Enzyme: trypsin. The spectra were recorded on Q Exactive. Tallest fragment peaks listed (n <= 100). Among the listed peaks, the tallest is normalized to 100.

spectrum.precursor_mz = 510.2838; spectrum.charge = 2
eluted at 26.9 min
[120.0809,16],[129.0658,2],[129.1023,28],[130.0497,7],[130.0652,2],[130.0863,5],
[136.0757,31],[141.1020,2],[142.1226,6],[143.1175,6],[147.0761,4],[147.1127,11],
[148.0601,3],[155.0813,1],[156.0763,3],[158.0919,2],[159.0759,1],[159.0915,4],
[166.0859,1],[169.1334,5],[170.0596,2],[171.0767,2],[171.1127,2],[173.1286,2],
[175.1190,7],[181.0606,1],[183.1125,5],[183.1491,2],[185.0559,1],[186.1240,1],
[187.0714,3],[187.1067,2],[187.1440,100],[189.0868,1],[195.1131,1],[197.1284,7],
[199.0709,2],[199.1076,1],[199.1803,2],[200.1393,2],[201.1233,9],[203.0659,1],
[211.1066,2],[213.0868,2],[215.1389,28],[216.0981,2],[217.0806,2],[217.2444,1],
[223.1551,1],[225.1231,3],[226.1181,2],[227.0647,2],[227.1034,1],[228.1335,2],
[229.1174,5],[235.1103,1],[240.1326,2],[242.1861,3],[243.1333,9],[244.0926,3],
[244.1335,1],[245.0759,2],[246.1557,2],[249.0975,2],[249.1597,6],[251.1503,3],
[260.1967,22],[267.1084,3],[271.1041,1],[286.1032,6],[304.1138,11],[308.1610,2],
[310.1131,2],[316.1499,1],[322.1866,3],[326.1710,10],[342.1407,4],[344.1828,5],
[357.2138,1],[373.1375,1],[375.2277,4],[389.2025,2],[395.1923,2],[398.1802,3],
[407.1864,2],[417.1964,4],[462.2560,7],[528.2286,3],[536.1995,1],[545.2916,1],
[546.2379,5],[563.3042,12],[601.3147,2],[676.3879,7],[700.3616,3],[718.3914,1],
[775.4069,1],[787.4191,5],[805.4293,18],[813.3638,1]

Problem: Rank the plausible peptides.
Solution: TIEITSDLK (99%)

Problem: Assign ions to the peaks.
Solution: y1-H2O 129.10 | y1-NH3 130.09 | y1 147.11 | internal TS-H2O 171.08 | internal SD-H2O 185.06 | a2 187.14 | internal TS 189.09 | b2-H2O 197.13 | internal DL-CO 201.12 | internal SD 203.07 | b2 215.14 | internal IE-H2O 225.12 | internal DL 229.12 | y2-H2O 242.19 | internal IE 243.13 | y2 260.20 | internal TSD-H2O 286.10 | internal TSD 304.11 | internal SDL 316.15 | b3-H2O 326.17 | b3 344.18 | y3-H2O 357.21 | y3 375.23 | internal ITSD 417.20 | y4 462.26 | y5-H2O 545.29 | y5 563.30 | y6 676.39 | y7-H2O 787.42 | y7 805.43

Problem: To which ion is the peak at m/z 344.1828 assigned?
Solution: The m/z 344.1828 peak is b3, meaning the first 3 residues (TIE), charge 1+.

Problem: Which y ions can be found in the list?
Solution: y1, y2, y3, y4, y5, y6 and y7.